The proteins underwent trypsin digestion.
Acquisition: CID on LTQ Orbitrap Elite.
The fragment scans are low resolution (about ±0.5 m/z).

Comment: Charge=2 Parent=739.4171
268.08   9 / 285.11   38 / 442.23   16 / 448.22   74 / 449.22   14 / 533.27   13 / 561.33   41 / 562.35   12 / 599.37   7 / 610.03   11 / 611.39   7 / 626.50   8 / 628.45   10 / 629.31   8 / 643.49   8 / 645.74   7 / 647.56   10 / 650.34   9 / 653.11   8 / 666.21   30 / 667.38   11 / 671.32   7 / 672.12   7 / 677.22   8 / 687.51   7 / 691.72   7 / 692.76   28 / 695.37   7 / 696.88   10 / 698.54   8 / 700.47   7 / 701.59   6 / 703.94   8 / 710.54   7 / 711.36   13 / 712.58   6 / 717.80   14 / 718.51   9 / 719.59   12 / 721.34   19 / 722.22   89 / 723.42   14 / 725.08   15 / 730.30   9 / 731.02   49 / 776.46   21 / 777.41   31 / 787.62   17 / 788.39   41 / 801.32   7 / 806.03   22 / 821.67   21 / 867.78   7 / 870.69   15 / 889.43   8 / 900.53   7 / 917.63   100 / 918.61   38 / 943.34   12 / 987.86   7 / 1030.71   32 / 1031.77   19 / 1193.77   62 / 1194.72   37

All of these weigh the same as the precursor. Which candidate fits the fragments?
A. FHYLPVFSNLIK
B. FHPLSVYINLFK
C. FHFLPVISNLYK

FHYLPVFSNLIK, listed as A. Count of matched b and y ions: 9 for A, 4 for B and 3 for C.

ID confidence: 99%
Ions assigned:
721.34 → y6
917.63 → y8
1030.71 → y9
1193.77 → y10
666.21 → y11++
285.11 → b2
448.22 → b3
561.33 → b4
610.03 → b10++
900.53 → y8-NH3
533.27 → a4
730.30 → prec-H2O++
449.22 → b3 M+1
562.35 → b4 M+1
918.61 → y8 M+1
1031.77 → y9 M+1
1194.72 → y10 M+1